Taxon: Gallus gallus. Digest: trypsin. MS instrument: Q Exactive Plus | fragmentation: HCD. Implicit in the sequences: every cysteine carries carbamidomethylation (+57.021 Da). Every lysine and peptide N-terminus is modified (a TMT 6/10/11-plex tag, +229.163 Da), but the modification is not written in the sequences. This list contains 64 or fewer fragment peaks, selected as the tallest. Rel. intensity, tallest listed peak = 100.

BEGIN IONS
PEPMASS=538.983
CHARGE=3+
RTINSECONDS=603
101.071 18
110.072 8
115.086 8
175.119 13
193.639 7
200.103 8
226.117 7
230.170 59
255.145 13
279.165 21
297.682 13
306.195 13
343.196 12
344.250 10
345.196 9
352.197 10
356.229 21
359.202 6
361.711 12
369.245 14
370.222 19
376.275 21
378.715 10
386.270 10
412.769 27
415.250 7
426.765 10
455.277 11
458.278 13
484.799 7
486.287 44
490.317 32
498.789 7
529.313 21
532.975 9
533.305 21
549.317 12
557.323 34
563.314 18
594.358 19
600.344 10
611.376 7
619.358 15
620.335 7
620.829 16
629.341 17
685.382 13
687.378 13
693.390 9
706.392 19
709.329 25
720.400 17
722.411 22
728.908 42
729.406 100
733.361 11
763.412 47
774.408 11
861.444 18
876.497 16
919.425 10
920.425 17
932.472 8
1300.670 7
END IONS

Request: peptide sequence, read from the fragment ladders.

Given a precursor m/z of 538.983 and a charge of 3+, the neutral mass equals 1613.927 Da.

In the y series, reading runs from the C-terminus and begins at water plus a proton (19.018):
y1 376.275: +357.257 = K(+229.16)
y2 490.317: +114.042 = N
y3 619.358: +129.041 = E
y4 706.392: +87.034 = S
y5 763.412: +57.020 = G
y6 876.497: +113.085 = L/I
Step from the final y ion to the whole peptide (MH+): 738.44 = a gap, left open

b-ion series, N-terminus onward, starting at 1.007 (a proton):
b1 386.270: +385.263 = R with the terminal +229.16
b3 611.376: +225.106 = a gap that fits P + Q (order open)

b 611.376 plus y 876.497 differs from the neutral mass plus two protons by 128.07 = Q

These steps get as far as R{225.106}QLGSENK, leaving the gaps open. L stands for leucine or isoleucine, which have the same mass.

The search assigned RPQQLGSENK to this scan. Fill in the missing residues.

The gap of 225.106 is PQ, calculated 225.111.
The whole peptide comes to 1613.925 Da, against 1613.927 measured.

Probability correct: 0.99
Marked peaks: whole tag 230.17 | y5+ 763.41 | y2+ 490.32 | b4-NH3+ 722.41 | y1+ 376.28 | parent-NH3+++ 533.31 | b3-NH3+ 594.36 | y4+ 706.39 | b4++ 370.22 | b8++ 563.31 | imm Q 101.07 | y6+ 876.50 | y3+ 619.36 | b3++ 306.20 | b3-NH3++ 297.68 | b4-NH3++ 361.71 | b6++ 455.28 | b5++ 426.77 | b1+ 386.27 | parent-H2O+++ 532.98 | b9++ 620.34 | b1++ 193.64 | b7++ 498.79 | b3+ 611.38
Likely interfering peptide: GAGAAQASSSAAVSPR (3+), giving y1+ 175.12 | y3+ 359.20 | b3+ 415.25 | b4+ 486.29 | b5+ 557.32 | y6+ 600.34 | b6+ 685.38 | y7+ 687.38 | y8+ 774.41 | y9+ 861.44 | y10+ 932.47